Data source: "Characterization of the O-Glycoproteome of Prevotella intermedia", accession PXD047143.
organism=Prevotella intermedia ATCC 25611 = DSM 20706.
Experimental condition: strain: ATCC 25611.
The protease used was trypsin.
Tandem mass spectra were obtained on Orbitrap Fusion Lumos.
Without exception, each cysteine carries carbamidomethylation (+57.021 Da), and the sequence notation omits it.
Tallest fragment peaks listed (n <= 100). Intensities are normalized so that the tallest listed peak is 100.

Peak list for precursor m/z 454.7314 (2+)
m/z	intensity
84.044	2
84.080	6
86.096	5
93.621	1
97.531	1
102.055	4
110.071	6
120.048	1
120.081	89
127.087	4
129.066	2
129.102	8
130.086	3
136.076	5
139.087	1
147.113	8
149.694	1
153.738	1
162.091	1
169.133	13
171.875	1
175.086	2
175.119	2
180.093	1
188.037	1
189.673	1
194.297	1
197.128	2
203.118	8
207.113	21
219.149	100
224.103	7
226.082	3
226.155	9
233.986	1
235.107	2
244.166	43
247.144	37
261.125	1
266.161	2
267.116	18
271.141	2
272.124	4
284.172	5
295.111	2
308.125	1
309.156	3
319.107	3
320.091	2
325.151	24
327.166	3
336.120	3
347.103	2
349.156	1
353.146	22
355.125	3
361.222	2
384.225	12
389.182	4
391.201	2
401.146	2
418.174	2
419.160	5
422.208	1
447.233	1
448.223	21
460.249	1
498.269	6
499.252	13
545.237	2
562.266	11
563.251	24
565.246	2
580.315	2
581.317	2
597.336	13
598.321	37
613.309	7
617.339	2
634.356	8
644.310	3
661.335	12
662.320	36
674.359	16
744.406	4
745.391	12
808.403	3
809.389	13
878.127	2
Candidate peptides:
1. VFVN[Deamidated]GM[Oxidation]PK - 0.99
Molecular formula: C41H65N9O12S
Explained intensity: 61%
Cleavages seen: 7 of 7
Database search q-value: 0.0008
Order not fixed by the main ion series: none
Assignments: 84.080 = Imm-K-17, 120.081 = Imm-F, 129.102 = y1-18, 130.086 = y1-17, 147.113 = y1, 219.149 = a2, 226.155 = y2-18, 244.166 = y2, 247.144 = b2, 272.124 = int VN[Deamidated]G, 320.091 = int N[Deamidated]GM[Oxidation], 384.225 = y4-64, 391.201 = y3, 419.160 = int VN[Deamidated]GM[Oxidation], 448.223 = y4, 499.252 = y5-64, 563.251 = y5, 598.321 = y6-64, 662.320 = y6, 745.391 = y7-64, 809.389 = y7